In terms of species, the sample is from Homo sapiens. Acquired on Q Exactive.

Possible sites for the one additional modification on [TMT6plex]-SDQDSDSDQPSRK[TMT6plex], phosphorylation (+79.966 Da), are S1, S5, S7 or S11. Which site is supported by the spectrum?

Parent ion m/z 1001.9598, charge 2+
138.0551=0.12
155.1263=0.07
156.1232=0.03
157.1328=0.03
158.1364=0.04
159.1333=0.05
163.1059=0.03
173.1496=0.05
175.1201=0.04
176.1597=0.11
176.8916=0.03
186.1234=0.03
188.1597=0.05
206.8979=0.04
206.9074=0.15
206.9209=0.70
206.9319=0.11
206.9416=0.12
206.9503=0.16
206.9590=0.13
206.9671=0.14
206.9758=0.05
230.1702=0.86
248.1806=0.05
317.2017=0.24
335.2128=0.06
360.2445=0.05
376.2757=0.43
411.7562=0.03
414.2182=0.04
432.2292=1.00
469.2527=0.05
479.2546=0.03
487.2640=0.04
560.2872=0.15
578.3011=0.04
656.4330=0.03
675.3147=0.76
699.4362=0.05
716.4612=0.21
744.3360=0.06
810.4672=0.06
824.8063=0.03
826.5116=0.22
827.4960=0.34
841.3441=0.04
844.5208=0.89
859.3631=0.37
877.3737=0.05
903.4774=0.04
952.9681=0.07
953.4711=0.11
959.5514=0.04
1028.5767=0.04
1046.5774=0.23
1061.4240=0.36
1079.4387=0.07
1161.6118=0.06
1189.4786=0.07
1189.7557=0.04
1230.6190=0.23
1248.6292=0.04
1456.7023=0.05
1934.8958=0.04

Fits S5, not S7: y7 at 1046.5774 and y8 at 1161.6118. b1 at 317.2017, b2 at 432.2292 and b4 at 675.3147 can be matched with the modification on S5, but not with it on S1. Judged by y4 at 716.4612, y5 at 844.5208 and y7 at 1046.5774, the fit is to S5 and not to S11. site: S5 | peptide: [TMT6plex]-SDQDS[Phospho]DSDQPSRK[TMT6plex].

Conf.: very high
Matched peaks: 230.1702 -> tag ion, 317.2017 -> b1, 376.2757 -> y1, 414.2182 -> b2-H2O, 432.2292 -> b2, 469.2527 -> int(QPSR), 560.2872 -> b3, 675.3147 -> b4, 699.4362 -> y4-NH3, 716.4612 -> y4, 744.3360 -> b5-H3PO4, 826.5116 -> y5-H2O, 827.4960 -> y5-NH3, 844.5208 -> y5, 859.3631 -> b6-H3PO4, 952.9681 -> parent-H3PO4++, 953.4711 -> parent-H3PO4++ isotope, 959.5514 -> y6, 1028.5767 -> y7-H2O, 1046.5774 -> y7, 1061.4240 -> b8-H3PO4, 1161.6118 -> y8, 1189.4786 -> b9-H3PO4, 1230.6190 -> y9-H3PO4